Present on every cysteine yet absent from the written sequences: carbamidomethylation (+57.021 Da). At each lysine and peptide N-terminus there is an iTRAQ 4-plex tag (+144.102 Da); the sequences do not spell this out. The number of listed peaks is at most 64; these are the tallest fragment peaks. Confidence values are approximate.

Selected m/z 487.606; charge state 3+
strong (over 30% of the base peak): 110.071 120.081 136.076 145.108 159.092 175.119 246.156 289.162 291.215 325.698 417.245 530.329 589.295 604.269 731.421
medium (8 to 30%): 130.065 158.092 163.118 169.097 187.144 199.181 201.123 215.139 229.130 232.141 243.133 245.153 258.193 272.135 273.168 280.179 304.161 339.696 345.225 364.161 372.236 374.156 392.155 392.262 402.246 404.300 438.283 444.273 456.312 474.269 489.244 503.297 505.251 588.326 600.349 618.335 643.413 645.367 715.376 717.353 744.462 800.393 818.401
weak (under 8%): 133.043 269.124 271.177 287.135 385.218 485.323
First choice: QSEDITLILER
Probability correct: 99%
Molecular formula: C60[13C]3H109N16[15N]O22; Calculated mass: 1459.8004 Da; Explained intensity: 34%; Bonds covered: 9 of 10; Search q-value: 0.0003; Source protein: Dynein regulatory complex protein 1 (Drc1, Q3USS3); Protein positions: 196-206; Order not fixed by the main ion series: S2-E3
Matched peaks:
* 145.108 = intact tag
* 158.092 = y1-17
* 175.119 = y1
* 273.168 = b1
* 287.135 = y2-17
* 304.161 = y2
* 417.245 = y3
* 489.244 = b3
* 530.329 = y4
* 604.269 = b4
* 643.413 = y5
* 717.353 = b5
* 744.462 = y6
* 800.393 = b6-18
* 818.401 = b6

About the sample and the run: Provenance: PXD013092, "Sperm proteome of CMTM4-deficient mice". The sample was sourced from Mus musculus. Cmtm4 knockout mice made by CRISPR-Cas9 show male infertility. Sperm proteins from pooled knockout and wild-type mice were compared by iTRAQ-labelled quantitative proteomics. Recorded for this sample: material: sperm; itraq mix: Cmtm4 knockout and wild type. Cleaved with trypsin. The spectra were recorded on Q Exactive.